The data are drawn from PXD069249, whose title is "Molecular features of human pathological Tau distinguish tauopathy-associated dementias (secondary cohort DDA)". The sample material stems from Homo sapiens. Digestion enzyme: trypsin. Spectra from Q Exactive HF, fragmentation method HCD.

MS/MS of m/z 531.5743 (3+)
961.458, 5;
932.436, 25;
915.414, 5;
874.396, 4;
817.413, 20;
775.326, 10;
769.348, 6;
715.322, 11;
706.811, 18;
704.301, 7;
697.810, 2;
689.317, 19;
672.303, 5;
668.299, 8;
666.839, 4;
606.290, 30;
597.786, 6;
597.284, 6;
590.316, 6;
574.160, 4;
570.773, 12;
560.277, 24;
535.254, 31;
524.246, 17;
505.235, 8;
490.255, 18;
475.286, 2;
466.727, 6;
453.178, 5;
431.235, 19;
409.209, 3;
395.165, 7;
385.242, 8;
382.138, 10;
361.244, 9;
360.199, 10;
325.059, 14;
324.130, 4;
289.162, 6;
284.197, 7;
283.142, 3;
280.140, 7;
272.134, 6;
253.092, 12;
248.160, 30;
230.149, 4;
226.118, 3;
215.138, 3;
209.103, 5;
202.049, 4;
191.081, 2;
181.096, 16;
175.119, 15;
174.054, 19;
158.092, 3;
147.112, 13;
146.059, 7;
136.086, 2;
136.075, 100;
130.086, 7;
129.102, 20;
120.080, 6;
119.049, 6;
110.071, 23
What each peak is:
175.119,y1
289.162,y2
360.199,y3
431.235,y4
560.277,y5
689.317,y6
817.413,y7
409.209,y7^2+
932.436,y8
466.727,y8^2+
535.254,y9^2+
570.773,y10^2+
606.290,y11^2+
715.322,y12^2+
382.138,b2
453.178,b3
158.092,y1-17
272.134,y2-17
672.303,y6-17
915.414,y8-17
597.284,y11-18^2+
597.786,y11-17^2+
706.811,y12-17^2+
209.103,AH internal
253.092,HD internal
280.140,AAH internal
324.130,AHD internal
395.165,AAHD internal
110.071,imm(H)
136.075,imm(Y)
Best hit: YW[Dioxidation]AAHDKEEAANR
Confidence: good
Molecular formula: C68H97N21O24
Calculated mass: 1591.7015 Da
Cleavages seen: 12 of 12
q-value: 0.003
Source protein: Contactin-1 (CNTN1, Q12860)
Location: 844-856
Precursor neutral mass: 1591.701 Da